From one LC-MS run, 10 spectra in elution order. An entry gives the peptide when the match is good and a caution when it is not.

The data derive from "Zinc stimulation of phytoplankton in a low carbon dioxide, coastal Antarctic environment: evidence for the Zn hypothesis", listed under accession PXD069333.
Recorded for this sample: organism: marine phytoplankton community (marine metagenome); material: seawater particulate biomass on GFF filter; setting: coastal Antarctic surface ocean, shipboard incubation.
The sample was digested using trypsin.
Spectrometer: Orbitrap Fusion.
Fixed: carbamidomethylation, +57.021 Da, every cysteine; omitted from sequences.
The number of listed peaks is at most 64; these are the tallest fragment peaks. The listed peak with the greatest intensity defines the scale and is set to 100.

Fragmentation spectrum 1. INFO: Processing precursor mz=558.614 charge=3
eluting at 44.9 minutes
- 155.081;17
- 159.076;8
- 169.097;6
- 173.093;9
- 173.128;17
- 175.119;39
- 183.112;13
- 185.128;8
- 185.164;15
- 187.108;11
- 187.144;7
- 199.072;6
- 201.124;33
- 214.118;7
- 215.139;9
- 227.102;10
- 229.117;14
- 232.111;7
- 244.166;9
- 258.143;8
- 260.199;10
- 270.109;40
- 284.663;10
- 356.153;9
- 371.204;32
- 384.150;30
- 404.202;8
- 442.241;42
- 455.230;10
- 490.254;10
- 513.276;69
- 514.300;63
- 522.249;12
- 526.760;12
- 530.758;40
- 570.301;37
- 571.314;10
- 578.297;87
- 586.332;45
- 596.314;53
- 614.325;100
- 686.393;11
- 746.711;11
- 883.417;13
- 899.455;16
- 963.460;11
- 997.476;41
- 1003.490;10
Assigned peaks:
260.20	y2
578.30	y5
963.46	y9
530.76	y10++
371.20	b3
442.24	b4
513.28	b5
614.33	b6
883.42	b9
997.48	b10
514.30	y5-CH4SO
899.46	y9-CH4SO
522.25	y10-NH3++
596.31	b6-H2O
586.33	a6
155.08	internal PG
173.09	internal AT
214.12	internal NV
270.11	internal PGD
384.15	internal PGDN
Leading candidate: RVDAATPGDNVGM(ox)NIK (prob. 0.75)

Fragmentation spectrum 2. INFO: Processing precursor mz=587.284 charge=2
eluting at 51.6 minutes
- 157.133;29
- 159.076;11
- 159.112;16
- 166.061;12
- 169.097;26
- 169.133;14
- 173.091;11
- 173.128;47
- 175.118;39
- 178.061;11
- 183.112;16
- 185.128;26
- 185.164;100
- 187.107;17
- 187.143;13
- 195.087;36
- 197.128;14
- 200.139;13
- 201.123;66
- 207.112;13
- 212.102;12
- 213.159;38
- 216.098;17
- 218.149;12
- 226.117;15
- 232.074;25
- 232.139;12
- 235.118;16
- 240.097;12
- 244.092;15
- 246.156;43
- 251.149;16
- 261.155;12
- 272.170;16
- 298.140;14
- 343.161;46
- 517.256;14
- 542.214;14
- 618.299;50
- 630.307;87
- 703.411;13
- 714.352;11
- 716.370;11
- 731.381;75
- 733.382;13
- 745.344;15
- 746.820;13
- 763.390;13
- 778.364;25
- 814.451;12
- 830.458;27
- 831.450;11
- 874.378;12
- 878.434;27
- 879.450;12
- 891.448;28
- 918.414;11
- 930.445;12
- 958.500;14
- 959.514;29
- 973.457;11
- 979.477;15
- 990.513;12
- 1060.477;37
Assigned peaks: nothing assigned
Leading candidate: no peptide assigned

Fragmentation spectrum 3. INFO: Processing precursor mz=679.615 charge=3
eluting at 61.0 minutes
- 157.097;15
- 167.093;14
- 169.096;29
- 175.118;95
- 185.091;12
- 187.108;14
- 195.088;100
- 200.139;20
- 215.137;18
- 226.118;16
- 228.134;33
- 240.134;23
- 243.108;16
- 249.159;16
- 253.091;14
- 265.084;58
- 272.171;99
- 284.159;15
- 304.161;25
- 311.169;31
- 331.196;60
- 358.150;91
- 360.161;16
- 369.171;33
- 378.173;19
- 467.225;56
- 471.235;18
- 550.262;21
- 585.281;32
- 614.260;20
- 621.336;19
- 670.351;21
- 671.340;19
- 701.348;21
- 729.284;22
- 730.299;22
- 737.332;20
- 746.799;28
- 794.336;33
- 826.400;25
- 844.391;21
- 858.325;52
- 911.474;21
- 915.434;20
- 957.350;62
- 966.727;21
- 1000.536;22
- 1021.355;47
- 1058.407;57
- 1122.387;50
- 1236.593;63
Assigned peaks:
175.12	y1
304.16	y2
467.23	y3
614.26	y4
729.28	y5
858.33	y6
195.09	b2
358.15	b3
550.26	y4-CH4SO
167.09	a2
Leading candidate: GHYFNVTAGTMEDM(ox)YER (prob. 0.90)

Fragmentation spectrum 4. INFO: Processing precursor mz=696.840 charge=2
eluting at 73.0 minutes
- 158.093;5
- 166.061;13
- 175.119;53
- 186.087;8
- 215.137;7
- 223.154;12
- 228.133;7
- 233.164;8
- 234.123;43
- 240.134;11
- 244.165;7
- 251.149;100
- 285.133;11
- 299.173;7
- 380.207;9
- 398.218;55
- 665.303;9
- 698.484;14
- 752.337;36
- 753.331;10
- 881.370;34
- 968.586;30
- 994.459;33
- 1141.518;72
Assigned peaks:
175.12	y1
752.34	y7
881.37	y8
994.46	y9
1141.52	y10
251.15	b2
398.22	b3
158.09	y1-NH3
380.21	b3-H2O
223.15	a2
186.09	internal GQ
285.13	internal HF
Leading candidate: LHFIEGGQYGDR selected as M+1 (prob. 0.90)

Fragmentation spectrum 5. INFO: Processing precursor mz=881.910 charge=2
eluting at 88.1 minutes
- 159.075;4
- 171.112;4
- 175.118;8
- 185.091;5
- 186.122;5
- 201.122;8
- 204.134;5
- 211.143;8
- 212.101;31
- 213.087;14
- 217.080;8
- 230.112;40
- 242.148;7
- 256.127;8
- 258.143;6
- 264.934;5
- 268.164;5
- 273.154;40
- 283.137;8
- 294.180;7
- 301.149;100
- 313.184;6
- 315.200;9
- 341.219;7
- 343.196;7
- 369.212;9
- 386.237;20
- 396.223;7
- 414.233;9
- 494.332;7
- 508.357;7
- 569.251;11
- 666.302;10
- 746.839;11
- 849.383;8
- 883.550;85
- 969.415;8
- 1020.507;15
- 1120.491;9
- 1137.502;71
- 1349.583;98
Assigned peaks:
294.18	y2
666.30	y5
969.42	y8
1137.50	y10
569.25	y10++
1349.58	y12
230.11	b3
301.15	b4
414.23	b5
212.10	b3-H2O
283.14	b4-H2O
396.22	b5-H2O
273.15	a4
386.24	a5
159.08	internal TG
185.09	internal PD-CO
211.14	internal IP
213.09	internal PD
217.08	internal TD
242.15	internal GAI
256.13	internal PAS
343.20	internal TGAI
Leading candidate: ATGAIPDPASTDNEEFK (prob. 0.90)
Cleavage: one end was not made by the enzyme

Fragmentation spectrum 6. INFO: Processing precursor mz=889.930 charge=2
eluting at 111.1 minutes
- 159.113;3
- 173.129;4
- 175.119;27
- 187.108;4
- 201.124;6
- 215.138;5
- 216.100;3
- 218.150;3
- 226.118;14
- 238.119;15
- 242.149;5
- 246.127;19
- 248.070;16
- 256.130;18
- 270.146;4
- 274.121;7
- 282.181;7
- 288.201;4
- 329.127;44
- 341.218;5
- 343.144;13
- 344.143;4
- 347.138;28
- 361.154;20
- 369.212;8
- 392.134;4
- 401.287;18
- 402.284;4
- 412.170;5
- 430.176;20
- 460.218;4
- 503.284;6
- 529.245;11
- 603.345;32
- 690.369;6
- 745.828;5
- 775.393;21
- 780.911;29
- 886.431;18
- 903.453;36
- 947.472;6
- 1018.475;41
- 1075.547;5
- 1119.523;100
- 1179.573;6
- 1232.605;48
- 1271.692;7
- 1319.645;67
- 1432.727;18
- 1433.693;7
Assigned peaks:
175.12	y1
288.20	y2
401.29	y3
603.35	y5
775.39	y7
903.45	y8
1018.48	y9
1119.52	y10
1232.61	y11
1319.65	y12
1432.73	y13
187.11	b2
347.14	b3
460.22	b4
886.43	y8-NH3
329.13	b3-H2O
529.25	b5-H2O
159.11	a2
173.13	internal LS-CO
201.12	internal LS
215.14	internal IT
246.13	internal CL-CO
248.07	internal SC
274.12	internal CL
343.14	internal SCL-H2O
361.15	internal SCL
Leading candidate: VSCLSITDQGDSDIIR (prob. 0.75)

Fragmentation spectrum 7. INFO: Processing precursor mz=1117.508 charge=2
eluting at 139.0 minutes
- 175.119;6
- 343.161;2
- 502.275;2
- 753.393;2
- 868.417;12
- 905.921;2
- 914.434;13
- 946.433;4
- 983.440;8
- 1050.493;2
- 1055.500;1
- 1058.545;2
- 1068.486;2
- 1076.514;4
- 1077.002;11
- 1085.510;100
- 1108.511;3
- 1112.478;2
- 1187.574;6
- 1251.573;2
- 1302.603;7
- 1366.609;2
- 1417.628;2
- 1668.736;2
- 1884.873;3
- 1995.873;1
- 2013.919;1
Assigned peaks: nothing assigned
Leading candidate: no reliable match

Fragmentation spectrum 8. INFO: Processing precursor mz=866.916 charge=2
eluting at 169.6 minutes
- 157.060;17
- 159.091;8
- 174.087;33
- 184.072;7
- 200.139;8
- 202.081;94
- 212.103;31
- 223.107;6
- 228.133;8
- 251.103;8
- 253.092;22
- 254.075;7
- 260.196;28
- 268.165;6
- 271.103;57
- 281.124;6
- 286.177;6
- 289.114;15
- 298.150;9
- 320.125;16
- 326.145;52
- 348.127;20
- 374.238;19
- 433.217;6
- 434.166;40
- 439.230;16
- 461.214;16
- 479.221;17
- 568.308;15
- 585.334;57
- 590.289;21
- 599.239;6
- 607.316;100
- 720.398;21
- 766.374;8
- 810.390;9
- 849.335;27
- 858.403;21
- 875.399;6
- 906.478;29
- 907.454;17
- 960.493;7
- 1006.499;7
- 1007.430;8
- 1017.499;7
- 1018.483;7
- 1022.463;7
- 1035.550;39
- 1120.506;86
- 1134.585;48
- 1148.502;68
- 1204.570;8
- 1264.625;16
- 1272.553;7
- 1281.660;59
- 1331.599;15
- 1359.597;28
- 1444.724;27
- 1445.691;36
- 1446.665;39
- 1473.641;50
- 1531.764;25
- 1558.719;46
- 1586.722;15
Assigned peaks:
260.20	y2
374.24	y3
585.33	y5
1134.59	y9
1281.66	y10
1444.72	y11
1531.76	y12
766.37	y12++
202.08	b2
289.11	b3
599.24	b5
849.34	b7
1148.50	b9
1359.60	b11
1473.64	b12
1586.72	b13
568.31	y5-NH3
1017.50	y8-H2O
1018.48	y8-NH3
1264.63	y10-NH3
184.07	b2-H2O
271.10	b3-H2O
434.17	b4-H2O
174.09	a2
1120.51	a9
1331.60	a11
1558.72	a13
858.40	parent-NH3++
200.14	internal NI-CO
212.10	internal PN
223.11	internal SY-CO
228.13	internal NI
251.10	internal SY
326.15	internal PNN
439.23	internal IPNN
159.09	immonium W
Leading candidate: NSSYFVEWIPNNIK plus a sodium ion in place of a proton (+21.982 Da), site not determined (prob. 0.90)

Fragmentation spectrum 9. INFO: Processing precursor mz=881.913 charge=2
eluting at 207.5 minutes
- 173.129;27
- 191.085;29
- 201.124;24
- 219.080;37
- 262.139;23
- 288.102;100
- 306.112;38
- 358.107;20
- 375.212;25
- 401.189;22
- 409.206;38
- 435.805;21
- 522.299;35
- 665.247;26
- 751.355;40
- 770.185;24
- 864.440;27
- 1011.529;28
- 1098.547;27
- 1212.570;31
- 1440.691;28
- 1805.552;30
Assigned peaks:
262.14	y2
409.21	y3
522.30	y4
751.36	y6
864.44	y7
1011.53	y8
1098.55	y9
1212.57	y10
219.08	b2
306.11	b3
288.10	b3-H2O
401.19	b4-H2O
191.09	a2
173.13	internal SI-CO
201.12	internal SI
Leading candidate: AM(ox)SIMNSFINDIFDK selected as M+1 (prob. 0.99)

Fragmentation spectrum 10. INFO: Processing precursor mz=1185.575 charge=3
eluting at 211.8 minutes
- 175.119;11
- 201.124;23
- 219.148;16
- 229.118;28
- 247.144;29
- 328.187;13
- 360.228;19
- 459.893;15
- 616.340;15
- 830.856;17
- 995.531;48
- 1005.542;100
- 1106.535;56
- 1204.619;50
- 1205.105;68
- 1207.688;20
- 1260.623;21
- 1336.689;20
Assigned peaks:
175.12	y1
616.34	y5
995.53	y8
1207.69	y10
1106.54	y20++
1204.62	y22++
229.12	b2
328.19	b3
1260.62	y23-NH3++
201.12	a2
Leading candidate: EVVAAAM(ox)ESNEPVGEEGVEGAFELVHEIAEQIR (prob. 0.90)